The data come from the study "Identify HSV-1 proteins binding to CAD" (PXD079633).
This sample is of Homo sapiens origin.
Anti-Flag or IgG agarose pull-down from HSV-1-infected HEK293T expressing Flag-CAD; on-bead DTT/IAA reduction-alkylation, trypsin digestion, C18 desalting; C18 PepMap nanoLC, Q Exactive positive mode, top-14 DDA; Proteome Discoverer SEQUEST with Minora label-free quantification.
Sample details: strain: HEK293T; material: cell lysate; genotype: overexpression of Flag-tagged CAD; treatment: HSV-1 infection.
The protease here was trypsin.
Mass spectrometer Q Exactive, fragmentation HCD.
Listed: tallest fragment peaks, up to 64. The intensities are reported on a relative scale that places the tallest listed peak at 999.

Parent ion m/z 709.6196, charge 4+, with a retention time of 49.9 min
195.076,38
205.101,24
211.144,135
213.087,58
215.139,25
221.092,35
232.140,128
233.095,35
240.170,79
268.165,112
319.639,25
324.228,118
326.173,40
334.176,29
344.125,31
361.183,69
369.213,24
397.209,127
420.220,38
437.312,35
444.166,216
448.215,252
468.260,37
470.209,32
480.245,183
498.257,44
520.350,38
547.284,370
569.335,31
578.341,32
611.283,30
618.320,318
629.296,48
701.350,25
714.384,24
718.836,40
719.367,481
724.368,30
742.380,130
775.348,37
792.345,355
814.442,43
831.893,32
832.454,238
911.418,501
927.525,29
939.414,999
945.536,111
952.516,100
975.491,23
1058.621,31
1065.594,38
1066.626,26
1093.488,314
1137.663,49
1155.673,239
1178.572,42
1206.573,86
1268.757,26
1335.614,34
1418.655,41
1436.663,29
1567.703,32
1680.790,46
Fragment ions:
ion	m/z
y2 +GR	232.140
y3 +E	361.183
y4 +S	448.215
y5 +V	547.284
y6 +A	618.320
y7 +T	719.367
y8 +L	832.454
y9 +L	945.536
y10 +L	1058.621
y11 +P	1155.673
y11++	578.341
y12 +L	1268.757
b4	444.166
b6++ +PP	319.639
b8 +PG	792.345
b9 +F	939.414
b9++	470.209
b11 +PG	1093.488
b12 +L	1206.573
b13 +E	1335.614
b14 +T	1436.663
b14++	718.836
b15 +M	1567.703
b16 +L	1680.790
y8-H2O	814.442
y9-H2O	927.525
y11-H2O	1137.663
y11-H2O++	569.335
b14-H2O	1418.655
b15-H2O++	775.348
b16-H2O++	831.893
a9	911.418
a12	1178.572
int(TM-CO)	205.101
int(LP)	211.144
int(LT)	215.139
int(TM)	233.095
int(PGL)	268.165
int(LPL)	324.228
int(PGLE)	397.209
int(LPLL)	437.312
int(PGLET)	498.257
int(PGLETM)	629.296
Sequence: C[+39.9949]GSRPPPGFPGLETMLPLLLTAVSEGR
P(correct): 0.70
Close rivals: something else 0.30
Precursor neutral mass: 2834.449 Da